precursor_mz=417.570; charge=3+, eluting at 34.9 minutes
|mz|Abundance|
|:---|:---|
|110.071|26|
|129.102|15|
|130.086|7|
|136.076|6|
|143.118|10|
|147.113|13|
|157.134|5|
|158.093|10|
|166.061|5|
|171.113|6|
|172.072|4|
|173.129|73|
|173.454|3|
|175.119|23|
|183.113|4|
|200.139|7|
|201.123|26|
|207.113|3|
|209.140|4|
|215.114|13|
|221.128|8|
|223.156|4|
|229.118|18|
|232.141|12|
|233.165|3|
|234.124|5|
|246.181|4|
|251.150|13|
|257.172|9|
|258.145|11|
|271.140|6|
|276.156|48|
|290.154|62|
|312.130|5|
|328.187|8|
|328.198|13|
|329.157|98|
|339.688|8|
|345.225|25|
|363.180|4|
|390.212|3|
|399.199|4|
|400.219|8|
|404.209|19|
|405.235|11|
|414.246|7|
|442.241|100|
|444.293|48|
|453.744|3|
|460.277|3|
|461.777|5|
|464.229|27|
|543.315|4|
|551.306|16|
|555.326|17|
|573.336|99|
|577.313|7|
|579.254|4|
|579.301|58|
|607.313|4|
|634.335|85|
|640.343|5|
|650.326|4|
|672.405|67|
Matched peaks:
H immonium	110.07
internal LG-CO	143.12
y1-NH3	158.09
internal LG	171.11
y1	175.12
internal DL-CO	201.12
y2-NH3	215.11
internal LH-CO	223.16
internal DL	229.12
y2	232.14
internal LH	251.15
b5++	290.15
b3-NH3	312.13
internal VEV	328.19
y3-NH3	328.20
b3	329.16
b6++	339.69
y3	345.23
b7++	404.21
y7++	405.24
a4	414.25
b4	442.24
y4	444.29
b8++	453.74
y8++	461.78
a5	551.31
y5-H2O	555.33
y5	573.34
b5	579.30
y6	672.41
Proposed peptide: RGDLHVEVLGR, probability 0.99
Modifications: none; Chemical formula: C53H91N19O16; Monoisotopic mass: 1249.6891 Da; Share of listed intensity explained: 67%; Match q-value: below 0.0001; Protein match: Glucose-1-phosphate thymidylyltransferase (rfbA1, A0AA86AQ47); Position in protein: 207-217; Precursor neutral mass: 1249.688 Da

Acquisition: The study's record names Sulfurospirillum multivorans and Sulfurospirillum cavolei NBRC 109482. Experimental condition: material: cells; extract: crude extract, short SDS gel cleanup. Proteins were subjected to digestion with trypsin. Spectra were recorded on Orbitrap Fusion using HCD fragmentation.